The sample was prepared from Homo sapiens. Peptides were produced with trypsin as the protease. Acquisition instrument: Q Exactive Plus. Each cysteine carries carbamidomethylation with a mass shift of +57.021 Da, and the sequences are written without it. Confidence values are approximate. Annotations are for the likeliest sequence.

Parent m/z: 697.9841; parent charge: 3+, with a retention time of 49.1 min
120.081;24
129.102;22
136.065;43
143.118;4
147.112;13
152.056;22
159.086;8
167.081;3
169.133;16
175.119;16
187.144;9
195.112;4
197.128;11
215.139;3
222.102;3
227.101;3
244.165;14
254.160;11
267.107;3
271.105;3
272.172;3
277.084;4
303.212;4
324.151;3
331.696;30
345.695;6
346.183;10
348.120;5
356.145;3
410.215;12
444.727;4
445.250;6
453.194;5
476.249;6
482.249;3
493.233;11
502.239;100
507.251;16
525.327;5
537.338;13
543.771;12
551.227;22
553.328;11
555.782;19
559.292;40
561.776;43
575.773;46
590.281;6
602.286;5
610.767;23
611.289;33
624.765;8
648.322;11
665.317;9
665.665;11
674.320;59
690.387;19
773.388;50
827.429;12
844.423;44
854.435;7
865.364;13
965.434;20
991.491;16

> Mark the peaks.
ion	m/z
y1+	175.12
y3+	346.18
y4+	445.25
y5+	559.29
y6+	674.32
y7+	773.39
y8+	844.42
y9+	991.49
b2+	254.16
b4+	553.33
b5+	690.39
b5++	345.70
b6++	410.22
b8++	551.23
b9++	624.77
b7-H3PO4++	444.73
b8-H3PO4++	502.24
b9-H3PO4++	575.77
b10-H3PO4++	611.29
b14-NH3++	865.36
a4+	525.33
parent-H3PO4+++	665.32
int. HE	267.11
immonium F	120.08

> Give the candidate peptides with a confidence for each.
RPLWHES(+79.97)DFAVDNVGNR (very high)

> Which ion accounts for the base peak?
m/z 502.239: b8-H3PO4++, the first 8 residues (RPLWHESD), charge 2+ after loss of phosphoric acid.

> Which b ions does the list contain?
b2, b4, b5, b6, b8 and b9.